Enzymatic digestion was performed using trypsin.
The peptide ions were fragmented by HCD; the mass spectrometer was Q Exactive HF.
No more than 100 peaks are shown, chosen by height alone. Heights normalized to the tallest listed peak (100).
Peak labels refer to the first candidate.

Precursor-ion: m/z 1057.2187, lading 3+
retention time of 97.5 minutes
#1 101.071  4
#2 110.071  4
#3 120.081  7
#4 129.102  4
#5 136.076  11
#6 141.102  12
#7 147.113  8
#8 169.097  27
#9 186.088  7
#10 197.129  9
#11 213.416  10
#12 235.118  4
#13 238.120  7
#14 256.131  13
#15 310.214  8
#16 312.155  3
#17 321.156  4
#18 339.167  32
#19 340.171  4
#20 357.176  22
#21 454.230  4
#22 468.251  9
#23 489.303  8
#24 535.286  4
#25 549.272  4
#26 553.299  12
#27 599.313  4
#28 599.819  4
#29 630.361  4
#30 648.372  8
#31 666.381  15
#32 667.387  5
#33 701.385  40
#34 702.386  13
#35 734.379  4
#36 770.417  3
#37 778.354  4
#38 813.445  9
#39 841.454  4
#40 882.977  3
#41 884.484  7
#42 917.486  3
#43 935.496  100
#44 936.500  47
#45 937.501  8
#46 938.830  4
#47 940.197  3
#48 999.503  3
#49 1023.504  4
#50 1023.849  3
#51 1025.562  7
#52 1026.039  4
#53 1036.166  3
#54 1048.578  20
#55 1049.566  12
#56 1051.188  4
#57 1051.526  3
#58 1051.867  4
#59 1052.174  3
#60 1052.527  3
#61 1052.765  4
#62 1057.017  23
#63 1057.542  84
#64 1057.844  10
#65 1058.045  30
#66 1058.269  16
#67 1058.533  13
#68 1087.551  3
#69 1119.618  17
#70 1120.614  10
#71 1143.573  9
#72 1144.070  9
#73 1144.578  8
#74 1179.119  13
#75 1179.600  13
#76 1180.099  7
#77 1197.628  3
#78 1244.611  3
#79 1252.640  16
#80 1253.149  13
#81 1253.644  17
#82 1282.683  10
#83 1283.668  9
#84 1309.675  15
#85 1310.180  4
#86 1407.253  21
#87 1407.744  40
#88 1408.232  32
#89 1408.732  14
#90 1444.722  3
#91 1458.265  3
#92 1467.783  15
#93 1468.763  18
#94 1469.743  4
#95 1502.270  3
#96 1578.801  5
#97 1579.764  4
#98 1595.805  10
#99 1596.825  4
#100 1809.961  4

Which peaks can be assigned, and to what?
101.071 → immonium Q
110.071 → immonium H
120.081 → immonium F
129.102 → y1-18
136.076 → immonium Y
141.102 → a2
147.113 → y1
169.097 → b2
186.088 → internal-GQ
197.129 → internal-PV
235.118 → internal-PH
238.120 → b3-18
256.131 → b3
310.214 → internal-PVI
339.167 → b4-18
340.171 → b4-18 13C
357.176 → b4
454.230 → b5
468.251 → y8^2
489.303 → y4
535.286 → b6-18
553.299 → b6
648.372 → b7-18
666.381 → b7
667.387 → b7 13C
701.385 → y6
702.386 → y6 13C
734.379 → y13^2
813.445 → b8
884.484 → b9
917.486 → y8-18
935.496 → y8
936.500 → y8 13C
937.501 → y8 13C2
1048.578 → y9
1119.618 → y10
1120.614 → y10 13C
1143.573 → y21^2
1144.070 → y21^2 13C
1144.578 → y21^2 13C2
1179.119 → y22^2
1179.600 → b13-18
1197.628 → b13
1252.640 → y23^2
1253.149 → y23^2 13C
1253.644 → y23^2 13C2
1282.683 → y11
1283.668 → b25^2
1407.253 → y26^2
1407.744 → y26^2 13C
1444.722 → b15-17
1467.783 → y13
1578.801 → y14-17
1595.805 → y14
1809.961 → y16

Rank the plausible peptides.
PASTPVIFAGGQAYTIQGQYAIPHPDQLTK (prob. 0.99)

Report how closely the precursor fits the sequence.
The deviation from the calculated m/z of 1057.2154 is +3.1 ppm.

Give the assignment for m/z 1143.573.
That's y21^2 at m/z 1143.573, in other words the last 21 residues (GGQAYTIQGQYAIPHPDQLTK), charge 2+.